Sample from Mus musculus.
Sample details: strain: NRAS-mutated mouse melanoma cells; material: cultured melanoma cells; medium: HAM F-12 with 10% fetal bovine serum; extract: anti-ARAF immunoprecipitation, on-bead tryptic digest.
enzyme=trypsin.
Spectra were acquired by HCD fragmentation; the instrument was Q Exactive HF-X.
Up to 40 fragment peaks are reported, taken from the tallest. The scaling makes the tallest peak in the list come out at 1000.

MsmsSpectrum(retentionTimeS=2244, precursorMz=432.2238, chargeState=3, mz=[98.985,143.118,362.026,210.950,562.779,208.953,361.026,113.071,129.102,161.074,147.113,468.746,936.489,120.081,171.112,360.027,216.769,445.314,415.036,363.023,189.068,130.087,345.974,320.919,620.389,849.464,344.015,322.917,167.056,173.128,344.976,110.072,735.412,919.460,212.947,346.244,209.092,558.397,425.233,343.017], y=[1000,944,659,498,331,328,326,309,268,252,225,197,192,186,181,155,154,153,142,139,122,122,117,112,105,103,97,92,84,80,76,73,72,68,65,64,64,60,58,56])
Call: AVGMSNDGRFLK
How sure: confident, 99%
Competing matches: nothing close
Precursor mass error: -0.3 ppm
Intensity explained: 37%
Cleavages seen: 6 of 11
From protein: Serine/threonine-protein kinase WNK1 (Wnk1, P83741)
Precursor neutral mass: 1293.650 Da
Annotated peaks:
a2	143.118
y10²⁺	562.779
y1-H2O	129.102
y1	147.113
y8²⁺	468.746
y8	936.489
F immonium	120.081
b2	171.112
y1-NH3	130.087
y5	620.389
y7	849.464
y6	735.412
y8-NH3	919.460
y7²⁺	425.233